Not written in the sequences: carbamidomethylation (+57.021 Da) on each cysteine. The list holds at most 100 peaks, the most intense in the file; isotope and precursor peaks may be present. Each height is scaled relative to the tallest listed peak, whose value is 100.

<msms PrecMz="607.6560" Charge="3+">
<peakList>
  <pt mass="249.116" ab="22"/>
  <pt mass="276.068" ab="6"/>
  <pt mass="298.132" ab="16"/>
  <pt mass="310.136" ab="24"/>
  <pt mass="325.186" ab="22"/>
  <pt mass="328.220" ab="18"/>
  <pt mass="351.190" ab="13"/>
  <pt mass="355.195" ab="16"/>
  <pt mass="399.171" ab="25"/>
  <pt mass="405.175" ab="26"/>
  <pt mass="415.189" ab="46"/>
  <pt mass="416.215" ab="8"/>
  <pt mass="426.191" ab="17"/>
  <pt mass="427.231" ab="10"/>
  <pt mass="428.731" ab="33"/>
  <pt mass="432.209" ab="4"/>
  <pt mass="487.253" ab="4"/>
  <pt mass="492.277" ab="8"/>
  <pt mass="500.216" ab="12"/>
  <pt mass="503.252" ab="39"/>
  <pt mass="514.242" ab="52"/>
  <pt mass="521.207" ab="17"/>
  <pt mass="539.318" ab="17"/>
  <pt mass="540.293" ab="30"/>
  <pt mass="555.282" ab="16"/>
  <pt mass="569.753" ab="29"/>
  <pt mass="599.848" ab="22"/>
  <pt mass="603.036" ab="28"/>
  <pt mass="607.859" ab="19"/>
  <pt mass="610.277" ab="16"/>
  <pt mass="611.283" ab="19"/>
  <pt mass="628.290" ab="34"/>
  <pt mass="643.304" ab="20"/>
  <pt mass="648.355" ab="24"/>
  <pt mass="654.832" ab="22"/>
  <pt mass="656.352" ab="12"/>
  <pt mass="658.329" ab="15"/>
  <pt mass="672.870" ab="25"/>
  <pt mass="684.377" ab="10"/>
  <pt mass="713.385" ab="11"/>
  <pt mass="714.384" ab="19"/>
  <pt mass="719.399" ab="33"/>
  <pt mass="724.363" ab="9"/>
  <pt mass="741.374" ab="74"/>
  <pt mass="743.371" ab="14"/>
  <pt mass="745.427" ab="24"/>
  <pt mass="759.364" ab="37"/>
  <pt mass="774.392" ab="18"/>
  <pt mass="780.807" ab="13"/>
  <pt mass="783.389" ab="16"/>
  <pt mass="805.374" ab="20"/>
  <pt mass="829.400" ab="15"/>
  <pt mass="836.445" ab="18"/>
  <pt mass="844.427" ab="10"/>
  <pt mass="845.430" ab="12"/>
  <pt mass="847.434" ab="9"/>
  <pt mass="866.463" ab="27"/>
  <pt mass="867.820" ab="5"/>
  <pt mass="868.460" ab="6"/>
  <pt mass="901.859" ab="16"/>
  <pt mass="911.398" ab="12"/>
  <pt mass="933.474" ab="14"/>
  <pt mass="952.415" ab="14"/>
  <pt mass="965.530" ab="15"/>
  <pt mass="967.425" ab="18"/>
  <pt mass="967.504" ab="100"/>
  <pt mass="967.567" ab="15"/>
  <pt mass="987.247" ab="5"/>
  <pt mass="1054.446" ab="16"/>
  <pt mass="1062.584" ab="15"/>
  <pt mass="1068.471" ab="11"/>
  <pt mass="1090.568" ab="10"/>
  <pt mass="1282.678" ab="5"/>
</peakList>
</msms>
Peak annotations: 648.36 [y6], 719.40 [y7 +A], 866.46 [y8 +F], 967.50 [y9 +T], 415.19 [b4], 514.24 [b5 +V], 628.29 [b6 +N], 741.37 [b7 +L], 351.19 [y7-H2O(2+)], 1062.58 [y10-H2O], 610.28 [b6-H2O], 724.36 [b7-NH3], 836.45 [b8-H2O], 713.39 [a7], 328.22 [internal-LLT]
Best match: SPTEVNLLTFASTLEAK, near certain, 99%
Monoisotopic mass: 1819.9567 Da
Matched intensity: 34%
Backbone bonds with an ion: 8 of 16
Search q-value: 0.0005
Residues the ladder does not order: S1-E4, S12-K17

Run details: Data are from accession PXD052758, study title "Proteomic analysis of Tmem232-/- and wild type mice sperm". This one is from Mus musculus. Experimental condition: material: sperm from caudal epididymis; time: 8 weeks old; multiplexed genotypes: Tmem232 knockout and wild type. Peptides were generated by digestion with trypsin. MS used: timsTOF Pro. The peak lists were processed by MaxQuant, which moves fragments of known charge to their 1+ m/z.